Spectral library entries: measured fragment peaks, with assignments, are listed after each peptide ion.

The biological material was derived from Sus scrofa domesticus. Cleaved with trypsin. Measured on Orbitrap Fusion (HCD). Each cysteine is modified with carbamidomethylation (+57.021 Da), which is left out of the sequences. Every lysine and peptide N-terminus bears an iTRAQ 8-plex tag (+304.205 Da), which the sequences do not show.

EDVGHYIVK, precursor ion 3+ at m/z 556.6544
110.072 95 Imm-H
136.076 37 Imm-Y
139.087 11
141.093 25
143.102 11
147.110 23
149.117 10
157.097 10 internal VG
159.104 19
167.093 14
175.119 33
201.180 22
203.184 65
205.191 24
219.191 12
221.194 42
223.201 15
288.203 22
305.207 19
362.228 10
388.239 9
406.255 9 a1
407.719 49
421.716 57 b5^2
434.249 18 b1
451.314 50 y1
489.252 10
501.310 15
503.248 12 b6^2
549.276 60 b2
550.380 35 y2
569.391 9
648.342 18 b3
663.466 16 y3
666.431 40
681.921 13
705.366 100 b4
814.430 9 a5
826.529 8 y4
842.426 16 b5
Confidence: 99%

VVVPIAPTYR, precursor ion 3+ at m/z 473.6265
110.071 5
136.076 10 Imm-Y
139.087 7
141.093 12
143.102 12
145.099 9
147.110 12
149.117 5
153.107 35
155.082 6
158.093 5 y1-17
159.104 5
175.119 17 y1
183.149 32 internal PI-28
201.178 13
203.184 13
205.191 7
211.145 13 internal PI
219.190 7
221.194 8
282.181 6 internal PIA
304.226 7
305.207 24
321.156 8 y2-17
376.283 12 a1
403.277 7
404.276 100
418.292 6
439.232 5 y3
451.314 19
475.350 7 a2
503.345 49 b2
519.256 12 y4-17
536.283 23 y4
590.293 5 y5-17
602.413 16 b3
607.321 28 y5
632.389 6
720.405 12 y6
817.457 26 y7
Confidence: 99%

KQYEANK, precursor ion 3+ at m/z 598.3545
110.072 27
136.076 14 Imm-Y
139.087 33
141.094 38
143.102 31
147.110 39
149.117 33
157.097 33
159.104 41
161.111 18
163.111 16
175.119 29
201.180 69
203.184 100
205.191 85
219.191 44
221.195 59
223.201 52
305.208 43 whole tag
323.219 14
369.255 63 b1^2
419.290 22
433.286 57 b2^2
451.313 39 y1
500.819 27
514.816 19 b3^2
527.611 26
565.353 28 y2
579.338 35 b4^2
636.397 28 y3
672.373 18
737.514 15 b1
744.931 48
745.433 50
765.438 16 y4
810.423 18
814.975 15
823.980 15
1056.559 15 y6
1184.652 21
Confidence: 99%